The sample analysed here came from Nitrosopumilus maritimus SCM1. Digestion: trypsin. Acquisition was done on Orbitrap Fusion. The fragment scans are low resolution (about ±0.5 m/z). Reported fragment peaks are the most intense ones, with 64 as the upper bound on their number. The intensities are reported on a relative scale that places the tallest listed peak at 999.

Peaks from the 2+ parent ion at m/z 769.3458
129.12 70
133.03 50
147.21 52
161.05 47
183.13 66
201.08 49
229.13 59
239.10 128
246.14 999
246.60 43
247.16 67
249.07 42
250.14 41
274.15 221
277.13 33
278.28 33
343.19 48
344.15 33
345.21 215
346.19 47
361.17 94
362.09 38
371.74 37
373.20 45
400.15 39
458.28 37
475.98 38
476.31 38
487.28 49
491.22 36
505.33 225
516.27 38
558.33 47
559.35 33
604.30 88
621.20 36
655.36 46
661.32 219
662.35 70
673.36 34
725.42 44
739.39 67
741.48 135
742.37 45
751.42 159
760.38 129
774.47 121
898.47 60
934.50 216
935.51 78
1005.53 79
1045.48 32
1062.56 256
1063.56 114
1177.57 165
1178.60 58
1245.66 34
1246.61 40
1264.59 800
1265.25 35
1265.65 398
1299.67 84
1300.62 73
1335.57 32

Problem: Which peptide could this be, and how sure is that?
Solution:
  C(+57.02)ISDGAC(+57.02)IGVC(+57.02)PTK (0.99)

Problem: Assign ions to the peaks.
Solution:
* 129.12 = y1-H2O
* 133.03 = a1
* 147.21 = y1
* 246.14 = a2
* 274.15 = b2
* 343.19 = b3-H2O
* 345.21 = y3
* 361.17 = b3
* 458.28 = b4-H2O
* 476.31 = b4
* 487.28 = y4-H2O
* 505.33 = y4
* 604.30 = b6 or y5
* 661.32 = y6
* 662.35 = y6 iso1
* 760.38 = prec-H2O²⁺
* 774.47 = y7
* 934.50 = y8
* 935.51 = y8 iso1
* 1045.48 = y10-NH3
* 1062.56 = y10
* 1063.56 = y10 iso1
* 1177.57 = y11
* 1178.60 = y11 iso1
* 1246.61 = y12-H2O
* 1264.59 = y12

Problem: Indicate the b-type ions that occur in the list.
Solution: b2, b3 and b4.

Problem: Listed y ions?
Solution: y1, y3, y4, y6, y7, y8, y10, y11 and y12.